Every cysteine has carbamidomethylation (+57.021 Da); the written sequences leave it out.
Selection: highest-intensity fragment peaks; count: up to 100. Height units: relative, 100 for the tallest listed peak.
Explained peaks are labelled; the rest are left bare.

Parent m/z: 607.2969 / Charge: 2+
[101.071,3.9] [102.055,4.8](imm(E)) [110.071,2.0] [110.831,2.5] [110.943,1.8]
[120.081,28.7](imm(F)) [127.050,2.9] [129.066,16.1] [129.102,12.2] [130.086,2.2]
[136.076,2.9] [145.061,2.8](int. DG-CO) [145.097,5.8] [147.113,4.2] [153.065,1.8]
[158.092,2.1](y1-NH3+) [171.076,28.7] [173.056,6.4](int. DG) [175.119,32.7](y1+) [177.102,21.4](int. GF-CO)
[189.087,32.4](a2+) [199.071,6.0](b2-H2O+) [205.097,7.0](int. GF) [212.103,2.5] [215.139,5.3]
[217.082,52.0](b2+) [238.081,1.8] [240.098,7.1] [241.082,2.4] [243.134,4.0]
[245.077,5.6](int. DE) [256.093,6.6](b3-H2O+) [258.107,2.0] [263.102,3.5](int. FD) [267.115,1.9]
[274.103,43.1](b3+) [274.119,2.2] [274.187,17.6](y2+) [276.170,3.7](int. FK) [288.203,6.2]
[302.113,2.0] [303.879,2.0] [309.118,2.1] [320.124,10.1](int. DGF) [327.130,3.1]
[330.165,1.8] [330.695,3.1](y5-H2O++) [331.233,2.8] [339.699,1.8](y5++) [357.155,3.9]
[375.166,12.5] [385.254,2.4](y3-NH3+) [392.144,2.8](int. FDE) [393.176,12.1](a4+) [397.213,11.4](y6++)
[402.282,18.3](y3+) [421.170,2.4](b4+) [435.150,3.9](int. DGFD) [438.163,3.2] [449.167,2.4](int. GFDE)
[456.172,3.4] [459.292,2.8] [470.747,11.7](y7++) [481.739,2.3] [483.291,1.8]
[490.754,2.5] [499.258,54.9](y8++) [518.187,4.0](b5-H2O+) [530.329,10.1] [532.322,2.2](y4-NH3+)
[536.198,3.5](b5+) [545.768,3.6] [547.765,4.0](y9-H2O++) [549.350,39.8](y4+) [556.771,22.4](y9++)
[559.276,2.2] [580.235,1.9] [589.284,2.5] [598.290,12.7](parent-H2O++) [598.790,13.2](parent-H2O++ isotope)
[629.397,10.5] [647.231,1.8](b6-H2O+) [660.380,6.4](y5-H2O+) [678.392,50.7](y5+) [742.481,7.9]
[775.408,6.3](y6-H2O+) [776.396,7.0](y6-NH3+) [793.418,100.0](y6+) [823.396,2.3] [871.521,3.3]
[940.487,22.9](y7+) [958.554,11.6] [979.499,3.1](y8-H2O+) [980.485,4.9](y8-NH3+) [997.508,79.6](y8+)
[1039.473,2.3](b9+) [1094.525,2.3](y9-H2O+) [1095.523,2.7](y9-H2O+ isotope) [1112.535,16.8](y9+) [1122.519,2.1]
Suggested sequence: TDGFDEFKVR (prob. 0.99)
Mods: none
Chemical formula: C54H80N14O18
Theoretical neutral mass: 1212.5775 Da
Precursor error: +1.4 ppm
Matched intensity: 78%
Bond coverage: 9 of 9
Protein: Protein PML (PML, P29590)
Location: 373-382
Taxon: Homo sapiens
Order taken from the database: none

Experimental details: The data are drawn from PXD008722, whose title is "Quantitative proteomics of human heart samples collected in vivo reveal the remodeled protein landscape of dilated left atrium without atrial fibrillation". Biological source: Homo sapiens. Experimental condition: material: right atrium biopsy; clinical group: mitral valve regurgitation; fraction: 12. The protease here was trypsin. MS instrument: Q Exactive | fragmentation: HCD.